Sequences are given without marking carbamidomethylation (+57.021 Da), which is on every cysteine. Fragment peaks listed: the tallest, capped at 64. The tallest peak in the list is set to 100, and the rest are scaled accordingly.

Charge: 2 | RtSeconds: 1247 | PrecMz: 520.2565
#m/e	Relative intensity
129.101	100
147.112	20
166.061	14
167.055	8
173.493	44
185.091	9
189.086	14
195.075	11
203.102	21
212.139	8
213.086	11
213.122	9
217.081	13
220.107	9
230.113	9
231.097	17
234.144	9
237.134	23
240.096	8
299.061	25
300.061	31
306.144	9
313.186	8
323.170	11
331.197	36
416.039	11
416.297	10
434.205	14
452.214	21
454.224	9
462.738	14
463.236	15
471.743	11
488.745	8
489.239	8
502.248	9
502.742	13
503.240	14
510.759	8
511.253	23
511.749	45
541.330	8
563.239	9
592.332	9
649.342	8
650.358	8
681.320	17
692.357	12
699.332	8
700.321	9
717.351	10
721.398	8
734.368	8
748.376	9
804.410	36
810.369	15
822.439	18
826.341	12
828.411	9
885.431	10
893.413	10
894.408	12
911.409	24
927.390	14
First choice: GPGAEEPAPSK
Posterior probability: 99%
Next best: n/a
Modified residues: none | Chemical formula: C44H70N12O17 | Matched intensity: 27% | Bonds covered: 5 of 10 | Source protein: Regulator of G-protein signaling 3 (Rgs3, Q9DC04) | Protein's organism: Mus musculus | Observed mass: 1038.498 Da
Peak labels:
129.101  y1-H2O
147.112  y1
234.144  y2
313.186  y3-H2O
331.197  y3
511.253  precursor-H2O++
511.749  precursor-NH3++
828.411  y8
885.431  y9
893.413  b10

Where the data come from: In terms of species, the sample is from Mus musculus. Proteolysis was carried out with trypsin. Acquisition details: instrument Orbitrap Fusion Lumos, fragmentation HCD.